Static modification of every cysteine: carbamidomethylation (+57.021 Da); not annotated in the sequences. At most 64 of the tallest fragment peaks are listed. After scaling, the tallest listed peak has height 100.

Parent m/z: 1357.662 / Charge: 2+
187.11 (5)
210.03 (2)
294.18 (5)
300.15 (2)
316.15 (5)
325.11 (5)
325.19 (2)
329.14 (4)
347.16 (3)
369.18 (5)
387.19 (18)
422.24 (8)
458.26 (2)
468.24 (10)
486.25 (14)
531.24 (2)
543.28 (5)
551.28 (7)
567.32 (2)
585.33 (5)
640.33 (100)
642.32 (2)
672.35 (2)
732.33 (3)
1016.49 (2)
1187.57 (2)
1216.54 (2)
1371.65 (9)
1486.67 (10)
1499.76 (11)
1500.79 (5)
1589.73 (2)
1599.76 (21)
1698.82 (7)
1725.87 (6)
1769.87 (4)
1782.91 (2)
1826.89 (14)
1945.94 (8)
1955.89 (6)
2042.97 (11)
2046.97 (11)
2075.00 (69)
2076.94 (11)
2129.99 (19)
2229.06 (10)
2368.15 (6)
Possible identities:
* SVEAVVSSEGAVIDRPEGYEPPVQEA - 99%
Mods: none; Molecular formula: C117H184N30O44; Explained intensity: 89%; Bond coverage: 19 of 25; Observed mass: 2713.309 Da; Specificity: one end was not made by the enzyme
Fragment ions:
187.11 (5) [b2]
210.03 (2) [none]
294.18 (5) [int(PPV)]
300.15 (2) [int(VEA)]
316.15 (5) [b3]
325.11 (5) [none]
325.19 (2) [int(PVQ)]
329.14 (4) [y3-H2O]
347.16 (3) [y3]
369.18 (5) [b4-H2O]
387.19 (18) [b4]
422.24 (8) [int(PPVQ)]
458.26 (2) [a5]
468.24 (10) [b5-H2O]
486.25 (14) [b5]
531.24 (2) [none]
543.28 (5) [y5]
551.28 (7) [int(PPVQE)]
567.32 (2) [b6-H2O]
585.33 (5) [b6]
640.33 (100) [y6]
642.32 (2) [none]
672.35 (2) [b7]
732.33 (3) [none]
1016.49 (2) [b11]
1187.57 (2) [none]
1216.54 (2) [none]
1371.65 (9) [y12]
1486.67 (10) [y13]
1499.76 (11) [b15]
1500.79 (5) [none]
1589.73 (2) [none]
1599.76 (21) [y14]
1698.82 (7) [y15]
1725.87 (6) [b17]
1769.87 (4) [y16]
1782.91 (2) [b18]
1826.89 (14) [y17]
1945.94 (8) [b19]
1955.89 (6) [none]
2042.97 (11) [y19]
2046.97 (11) [none]
2075.00 (69) [b20]
2076.94 (11) [none]
2129.99 (19) [y20]
2229.06 (10) [y21]
2368.15 (6) [b23]

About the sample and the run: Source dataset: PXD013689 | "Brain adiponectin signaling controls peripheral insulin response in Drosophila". Sample source (organism): Drosophila melanogaster. Recorded for this sample: material: whole larvae lysate; extract: anti-Myc immunoprecipitation. Digestion was done with trypsin. Acquisition was done on Q Exactive.